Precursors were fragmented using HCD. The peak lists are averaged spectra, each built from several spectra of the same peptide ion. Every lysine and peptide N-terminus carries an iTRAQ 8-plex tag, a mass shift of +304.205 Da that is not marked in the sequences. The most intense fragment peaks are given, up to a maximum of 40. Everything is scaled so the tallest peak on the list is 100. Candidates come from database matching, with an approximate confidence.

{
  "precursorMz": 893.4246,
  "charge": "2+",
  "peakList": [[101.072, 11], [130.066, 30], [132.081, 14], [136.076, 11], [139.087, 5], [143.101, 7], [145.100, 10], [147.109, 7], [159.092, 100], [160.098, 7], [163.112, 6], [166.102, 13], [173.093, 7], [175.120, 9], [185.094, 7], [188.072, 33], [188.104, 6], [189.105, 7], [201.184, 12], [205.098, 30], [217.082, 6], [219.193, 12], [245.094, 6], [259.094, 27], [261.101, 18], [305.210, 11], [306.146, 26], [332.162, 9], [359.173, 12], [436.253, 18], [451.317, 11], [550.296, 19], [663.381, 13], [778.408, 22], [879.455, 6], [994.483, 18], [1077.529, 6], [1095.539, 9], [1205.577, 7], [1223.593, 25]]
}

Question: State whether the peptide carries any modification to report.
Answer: Nope.

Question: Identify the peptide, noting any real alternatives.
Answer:
- MNIDTDTQWATW	almost certain, 99%

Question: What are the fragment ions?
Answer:
- y1, 205.098
- y2, 306.146
- b1, 436.253
- b2, 550.296
- b3, 663.381
- b4, 778.408
- b5, 879.455
- b6, 994.483
- b7, 1095.539
- b8, 1223.593
- y3-H2O, 359.173
- b7-H2O, 1077.529
- b8-H2O, 1205.577
- int. AT-CO, 145.100
- int. AT, 173.093
- int. DT, 217.082
- immonium Q, 101.072
- immonium W, 159.092
- cleaved tag, 305.210
- immonium W M+1, 160.098

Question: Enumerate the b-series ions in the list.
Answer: b1, b2, b3, b4, b5, b6, b7 and b8.